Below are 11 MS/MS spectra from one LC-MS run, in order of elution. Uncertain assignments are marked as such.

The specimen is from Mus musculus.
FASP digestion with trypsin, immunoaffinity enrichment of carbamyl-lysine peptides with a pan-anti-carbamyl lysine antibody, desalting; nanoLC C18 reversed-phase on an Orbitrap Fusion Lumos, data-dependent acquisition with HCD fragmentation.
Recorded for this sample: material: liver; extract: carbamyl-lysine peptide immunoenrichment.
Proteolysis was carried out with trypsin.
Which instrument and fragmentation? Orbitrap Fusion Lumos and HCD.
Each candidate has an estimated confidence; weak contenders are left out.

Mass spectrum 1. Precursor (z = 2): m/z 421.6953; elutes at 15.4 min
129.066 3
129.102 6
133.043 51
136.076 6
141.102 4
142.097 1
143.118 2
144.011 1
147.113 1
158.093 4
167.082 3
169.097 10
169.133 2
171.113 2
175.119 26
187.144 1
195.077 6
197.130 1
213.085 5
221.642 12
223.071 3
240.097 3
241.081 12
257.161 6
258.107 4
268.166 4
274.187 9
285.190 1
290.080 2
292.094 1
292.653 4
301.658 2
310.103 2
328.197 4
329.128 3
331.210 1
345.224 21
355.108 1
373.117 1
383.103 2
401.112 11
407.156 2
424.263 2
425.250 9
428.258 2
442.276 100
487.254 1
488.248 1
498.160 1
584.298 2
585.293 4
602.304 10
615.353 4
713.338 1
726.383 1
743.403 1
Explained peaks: 175.12 y1 +R, 274.19 y2 +V, 345.22 y3 +A, 442.28 y4 +P, 221.64 y4^2, 602.30 y5 +C(cam), 301.66 y5^2, 713.34 y6 +E(-h2o), 241.08 b2 +EE(-h2o), 401.11 b3 +C(cam), 498.16 b4 +P, 158.09 y1-NH3, 257.16 y2-NH3, 328.20 y3-NH3, 424.26 y4-H2O, 425.25 y4-NH3, 223.07 b2-H2O, 383.10 b3-H2O, 213.09 a2, 373.12 a3, 141.10 PA-CO internal, 143.12 AV-CO internal, 169.10 PA internal, 171.11 AV internal, 268.17 PAV internal, 329.13 C(cam)PA internal, 133.04 immonium C(cam)
What it could be:
1. EE(-h2o)C(cam)PAVR, 0.50
2. E(-h2o)EC(cam)PAVR, 0.40

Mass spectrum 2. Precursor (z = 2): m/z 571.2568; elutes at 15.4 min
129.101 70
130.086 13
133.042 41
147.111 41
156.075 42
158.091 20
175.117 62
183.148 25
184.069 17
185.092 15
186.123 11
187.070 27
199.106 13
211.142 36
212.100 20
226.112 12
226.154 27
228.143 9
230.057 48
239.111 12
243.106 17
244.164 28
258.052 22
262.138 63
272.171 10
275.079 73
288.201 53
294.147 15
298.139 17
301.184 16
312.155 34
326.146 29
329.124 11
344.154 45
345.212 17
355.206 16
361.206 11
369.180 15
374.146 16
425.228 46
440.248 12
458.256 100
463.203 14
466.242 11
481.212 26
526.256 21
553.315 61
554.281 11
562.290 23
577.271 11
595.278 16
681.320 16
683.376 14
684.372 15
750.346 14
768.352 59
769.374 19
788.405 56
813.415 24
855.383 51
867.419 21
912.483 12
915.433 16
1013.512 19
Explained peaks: 156.08 y1 +H, 243.11 y2 +S, 344.15 y3 +T, 481.21 y4 +H, 681.32 y6 +SL, 768.35 y7 +S, 867.42 y8 +V, 275.08 b2 +C(cam)N, 374.15 b3 +V, 326.15 y3-H2O, 463.20 y4-H2O, 750.35 y7-H2O, 258.05 b2-NH3, 133.04 a1
What it could be:
1. C(cam)NVSSLHTSH, 0.99
Elemental formula: C45H72N16O17S; Precursor mass error: +0.7 ppm; Order taken from the database: C1-N2, S5-L6

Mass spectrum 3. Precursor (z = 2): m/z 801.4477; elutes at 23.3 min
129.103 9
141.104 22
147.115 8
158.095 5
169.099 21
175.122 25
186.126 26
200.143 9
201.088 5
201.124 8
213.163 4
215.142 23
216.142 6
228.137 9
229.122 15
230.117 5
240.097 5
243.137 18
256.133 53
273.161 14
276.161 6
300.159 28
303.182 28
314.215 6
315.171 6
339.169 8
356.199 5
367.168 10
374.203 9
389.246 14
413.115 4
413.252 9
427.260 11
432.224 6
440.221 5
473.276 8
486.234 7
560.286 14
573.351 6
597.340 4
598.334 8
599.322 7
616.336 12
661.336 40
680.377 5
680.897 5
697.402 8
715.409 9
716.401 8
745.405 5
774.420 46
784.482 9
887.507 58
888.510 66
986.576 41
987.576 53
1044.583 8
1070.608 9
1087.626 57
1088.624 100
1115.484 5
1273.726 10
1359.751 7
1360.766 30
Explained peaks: 175.12 y1 +R, 303.18 y2 +Q, 432.22 y3 +E, 560.29 y4 +Q, 661.34 y5 +T, 774.42 y6 +I, 887.51 y7 +I, 986.58 y8 +V, 1087.63 y9 +T, 716.40 y12^2 +ESK, 300.16 b2 +(cam)-IE, 616.34 b5 +SKT, 715.41 b6 +V, 158.10 y1-NH3, 1070.61 y9-NH3, 697.40 b6-H2O
What it could be:
1. (cam)-IESKTVIITQEQR, 0.65
2. IESK(cam)TVIITQEQR, 0.05

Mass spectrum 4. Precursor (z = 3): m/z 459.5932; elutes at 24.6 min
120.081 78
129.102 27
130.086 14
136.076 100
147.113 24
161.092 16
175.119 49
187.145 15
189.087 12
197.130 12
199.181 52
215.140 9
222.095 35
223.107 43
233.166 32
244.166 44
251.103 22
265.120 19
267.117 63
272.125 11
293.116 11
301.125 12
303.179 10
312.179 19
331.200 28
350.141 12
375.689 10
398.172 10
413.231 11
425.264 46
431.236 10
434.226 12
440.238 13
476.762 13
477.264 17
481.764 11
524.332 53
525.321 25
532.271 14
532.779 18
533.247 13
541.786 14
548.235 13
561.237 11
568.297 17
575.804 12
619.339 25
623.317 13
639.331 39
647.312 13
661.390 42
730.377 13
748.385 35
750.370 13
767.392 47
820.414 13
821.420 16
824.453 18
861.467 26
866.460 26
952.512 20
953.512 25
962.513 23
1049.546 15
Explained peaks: 147.11 y1 +K, 434.23 y4 +EAS, 619.34 y5 +K(cam), 748.39 y6 +E, 861.47 y7 +L, 431.24 y7^2, 962.51 y8 +T, 481.76 y8^2, 1049.55 y9 +S, 575.80 y10^2 +T, 129.10 y1-H2O, 130.09 y1-NH3, 730.38 y6-H2O, 199.18 a2
What it could be:
1. IITSTLEK(cam)EASK, 0.75

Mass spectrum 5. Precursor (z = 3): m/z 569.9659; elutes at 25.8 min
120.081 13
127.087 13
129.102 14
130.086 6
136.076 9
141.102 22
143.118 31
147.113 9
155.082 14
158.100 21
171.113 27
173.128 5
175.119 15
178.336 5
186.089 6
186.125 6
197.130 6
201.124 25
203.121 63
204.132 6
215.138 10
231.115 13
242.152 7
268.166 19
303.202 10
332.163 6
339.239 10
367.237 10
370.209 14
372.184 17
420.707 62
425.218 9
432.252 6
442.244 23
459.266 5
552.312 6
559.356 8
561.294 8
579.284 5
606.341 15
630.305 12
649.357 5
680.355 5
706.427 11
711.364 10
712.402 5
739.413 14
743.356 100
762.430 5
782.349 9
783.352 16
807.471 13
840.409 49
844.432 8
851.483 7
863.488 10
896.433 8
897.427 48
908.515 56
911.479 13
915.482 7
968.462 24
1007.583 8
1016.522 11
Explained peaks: 175.12 y1 +R, 459.27 y4 +QGV, 606.34 y5 +F, 844.43 y7 +TH, 915.48 y8 +A, 1016.52 y9 +T, 680.36 y12^2 +TEI, 579.28 b4, 442.24 y4-NH3, 332.16 b2-NH3, 120.08 immonium F, 136.08 immonium Y
What it could be:
1. K(cam)YTEITATHFQGVR, 0.40

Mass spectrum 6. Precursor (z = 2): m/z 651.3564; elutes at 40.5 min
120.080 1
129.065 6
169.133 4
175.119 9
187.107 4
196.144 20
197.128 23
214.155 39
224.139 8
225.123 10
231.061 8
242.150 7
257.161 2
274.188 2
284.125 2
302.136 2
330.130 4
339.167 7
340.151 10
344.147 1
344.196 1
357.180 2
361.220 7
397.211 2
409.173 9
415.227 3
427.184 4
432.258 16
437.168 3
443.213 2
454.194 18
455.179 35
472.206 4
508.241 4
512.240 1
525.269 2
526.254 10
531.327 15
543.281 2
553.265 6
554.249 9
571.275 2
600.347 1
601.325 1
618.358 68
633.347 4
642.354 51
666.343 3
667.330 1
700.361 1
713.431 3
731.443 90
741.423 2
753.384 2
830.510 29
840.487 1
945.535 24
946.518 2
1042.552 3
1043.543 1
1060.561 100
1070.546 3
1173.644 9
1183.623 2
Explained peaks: 175.12 y1 +R, 274.19 y2 +V, 361.22 y3 +S, 432.26 y4 +A, 531.33 y5 +V, 618.36 y6 +S, 731.44 y7 +L, 830.51 y8 +V, 945.54 y9 +D, 1060.56 y10 +D, 1173.64 y11 +I, 242.15 b2 +QI, 357.18 b3 +D, 472.21 b4 +D, 571.28 b5 +V, 257.16 y2-NH3, 344.20 y3-NH3, 415.23 y4-NH3, 600.35 y6-H2O, 601.33 y6-NH3, 713.43 y7-H2O, 1042.55 y10-H2O, 1043.54 y10-NH3, 224.14 b2-H2O, 225.12 b2-NH3, 339.17 b3-H2O, 340.15 b3-NH3, 454.19 b4-H2O, 455.18 b4-NH3, 553.27 b5-H2O, 554.25 b5-NH3, 666.34 b6-H2O, 667.33 b6-NH3, 753.38 b7-H2O, 214.16 a2, 543.28 a5, 642.35 parent-H2O^2, 187.11 SV internal, 231.06 DD internal, 330.13 DDV internal, 344.15 IDD internal, 443.21 IDDV internal
What it could be:
1. QIDDVLSVASVR, 0.99
Elemental formula: C55H96N16O20; Precursor mass error: -0.3 ppm; Order taken from the database: none

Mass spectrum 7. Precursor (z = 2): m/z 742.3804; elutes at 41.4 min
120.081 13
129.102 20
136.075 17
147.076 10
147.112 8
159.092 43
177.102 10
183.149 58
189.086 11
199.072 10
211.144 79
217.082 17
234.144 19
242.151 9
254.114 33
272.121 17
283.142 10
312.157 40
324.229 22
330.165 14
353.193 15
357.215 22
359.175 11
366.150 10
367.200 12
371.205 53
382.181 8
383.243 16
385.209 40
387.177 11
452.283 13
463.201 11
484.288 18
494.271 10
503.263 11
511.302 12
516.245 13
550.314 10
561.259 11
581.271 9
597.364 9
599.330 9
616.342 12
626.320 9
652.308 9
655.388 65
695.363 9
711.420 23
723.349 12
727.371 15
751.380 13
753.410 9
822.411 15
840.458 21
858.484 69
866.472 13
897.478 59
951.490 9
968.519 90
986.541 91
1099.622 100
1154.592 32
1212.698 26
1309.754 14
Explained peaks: 147.11 y1 +K, 383.24 y3 +HV, 511.30 y4 +Q, 626.32 y5 +D, 727.37 y6 +T, 840.46 y7 +L, 897.48 y8 +G, 968.52 y9 +A, 1154.59 y10 +W, 217.08 b2 +DT, 330.17 b3 +L, 516.25 b4 +W, 129.10 y1-H2O, 494.27 y4-NH3, 951.49 y9-NH3, 199.07 b2-H2O, 312.16 b3-H2O, 189.09 a2, 242.15 AGL internal, 371.21 LWA internal, 159.09 immonium W
What it could be:
1. DTLWAGLTDQHVK, 0.99
Elemental formula: C66H102N18O21; Precursor mass error: -0.3 ppm; Order taken from the database: D1-T2, H11-V12

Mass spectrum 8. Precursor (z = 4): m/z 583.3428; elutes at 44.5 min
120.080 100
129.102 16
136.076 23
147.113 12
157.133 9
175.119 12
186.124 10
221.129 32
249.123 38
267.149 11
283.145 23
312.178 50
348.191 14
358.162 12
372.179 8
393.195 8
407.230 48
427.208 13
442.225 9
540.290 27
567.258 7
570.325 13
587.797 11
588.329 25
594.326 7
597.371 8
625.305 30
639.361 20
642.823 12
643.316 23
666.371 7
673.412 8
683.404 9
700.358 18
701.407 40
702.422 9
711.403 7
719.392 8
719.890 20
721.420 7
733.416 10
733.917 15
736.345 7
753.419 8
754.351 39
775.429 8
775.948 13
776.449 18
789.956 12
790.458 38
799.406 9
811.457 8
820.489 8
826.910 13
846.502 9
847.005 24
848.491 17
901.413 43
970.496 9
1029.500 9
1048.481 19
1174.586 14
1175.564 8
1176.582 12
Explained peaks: 175.12 y1 +R, 312.18 y2 +H, 427.21 y3 +D, 540.29 y4 +I, 639.36 y5 +V, 775.43 y14^2, 597.37 b5, 733.42 b14^2, 789.96 b15^2 +L, 846.50 b16^2 +L, 848.49 y7-NH3, 157.13 a2, 733.92 b14^2 M+1
What it could be:
1. LALK(cam)NIASMVRPGGLLVIDHR, 0.35

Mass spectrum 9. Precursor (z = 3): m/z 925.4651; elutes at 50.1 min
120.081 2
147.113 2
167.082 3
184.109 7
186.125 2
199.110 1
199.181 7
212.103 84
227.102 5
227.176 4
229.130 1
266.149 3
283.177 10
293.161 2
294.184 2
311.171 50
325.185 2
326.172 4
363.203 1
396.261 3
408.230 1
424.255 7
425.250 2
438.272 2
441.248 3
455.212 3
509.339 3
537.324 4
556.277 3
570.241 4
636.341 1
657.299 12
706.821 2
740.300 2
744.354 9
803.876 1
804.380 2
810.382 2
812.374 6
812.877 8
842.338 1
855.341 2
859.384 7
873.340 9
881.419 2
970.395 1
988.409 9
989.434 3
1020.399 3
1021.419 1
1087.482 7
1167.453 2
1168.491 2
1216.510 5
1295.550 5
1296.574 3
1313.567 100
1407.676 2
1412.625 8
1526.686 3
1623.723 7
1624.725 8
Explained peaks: 147.11 y1 +K, 294.18 y2 +F, 810.38 y7, 1087.48 y9 +NY, 1216.51 y10 +E, 1313.57 y11 +P, 657.30 y11^2, 266.15 b5^2, 1295.55 y11-H2O, 1296.57 y11-NH3, 120.08 immonium F
What it could be:
1. AVMKTSVLLSWEIPENYNSAM(ox)PFK selected as M+3, 0.50
2. AVMKTSVLLSWEIPENYNSAMP(ox)FK selected as M+3, 0.10

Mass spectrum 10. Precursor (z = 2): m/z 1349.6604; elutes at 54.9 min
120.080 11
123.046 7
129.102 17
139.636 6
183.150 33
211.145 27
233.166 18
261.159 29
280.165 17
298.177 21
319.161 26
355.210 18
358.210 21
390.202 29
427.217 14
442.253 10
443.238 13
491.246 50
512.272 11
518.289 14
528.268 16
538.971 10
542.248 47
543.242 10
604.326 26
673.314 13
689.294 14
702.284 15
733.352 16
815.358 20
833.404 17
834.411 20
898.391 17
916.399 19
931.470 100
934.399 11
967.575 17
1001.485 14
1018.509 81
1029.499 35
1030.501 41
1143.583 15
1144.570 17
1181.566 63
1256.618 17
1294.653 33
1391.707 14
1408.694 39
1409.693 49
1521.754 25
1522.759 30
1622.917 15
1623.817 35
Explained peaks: 319.16 y3 +GDK, 390.20 y4 +A, 491.25 y5 +T, 604.33 y6 +I, 834.41 y8 +TE, 931.47 y9 +P, 1018.51 y10 +S, 1181.57 y11 +Y, 1294.65 y12 +I, 1409.69 y13 +N(deam), 1522.76 y14 +L, 1623.82 y15 +T, 261.16 b2 +IF, 358.21 b3 +P, 129.10 y1-H2O, 1001.49 y10-NH3, 233.17 a2, 183.15 PI-CO internal, 211.15 PI internal, 280.17 PIS-H2O internal, 298.18 PIS internal, 427.22 PISE internal, 542.25 PISED internal, 120.08 immonium F
What it could be:
1. IFPISEDC(cam)LTLN(deam)IYSPTEITAGDK, 0.90
Elemental formula: C120H188N26O42S; Precursor mass error: -1.2 ppm; Order taken from the database: I1-F2, I4-L9, T17-E18, G22-K24

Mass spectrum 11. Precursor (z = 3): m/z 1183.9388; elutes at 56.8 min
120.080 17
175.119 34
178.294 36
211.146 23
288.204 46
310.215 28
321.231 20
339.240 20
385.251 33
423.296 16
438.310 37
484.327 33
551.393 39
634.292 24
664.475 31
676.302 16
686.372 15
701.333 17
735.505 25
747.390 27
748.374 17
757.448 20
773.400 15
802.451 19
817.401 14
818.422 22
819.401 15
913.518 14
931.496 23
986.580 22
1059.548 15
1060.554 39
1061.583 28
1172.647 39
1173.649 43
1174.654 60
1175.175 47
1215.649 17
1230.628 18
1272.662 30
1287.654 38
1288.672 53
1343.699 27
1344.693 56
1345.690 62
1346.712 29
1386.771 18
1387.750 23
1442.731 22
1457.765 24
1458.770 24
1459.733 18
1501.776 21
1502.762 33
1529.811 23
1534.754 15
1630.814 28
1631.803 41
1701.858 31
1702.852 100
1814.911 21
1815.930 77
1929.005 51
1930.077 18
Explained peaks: 175.12 y1 +R, 288.20 y2 +L, 634.29 y5 +AC(cam)D, 747.39 y6 +L, 818.42 y7 +A, 931.50 y8 +L, 1060.55 y9 +E, 1173.65 y10 +L, 1230.63 y11 +G, 1287.65 y12 +G, 1344.69 y13 +G, 1457.77 y14 +L, 773.40 b8, 1815.93 b18, 120.08 immonium F, 1174.65 y10 M+1, 1345.69 y13 M+1, 1458.77 y14 M+1
What it could be:
1. GLMSEIAAFPVPTIAAMDGFALGGGLELALAC(cam)DLR selected as M+2, 0.90
Elemental formula: C158H255N39O47S3; Order taken from the database: G1-A8, F9-D18, G19-A21, A31-D33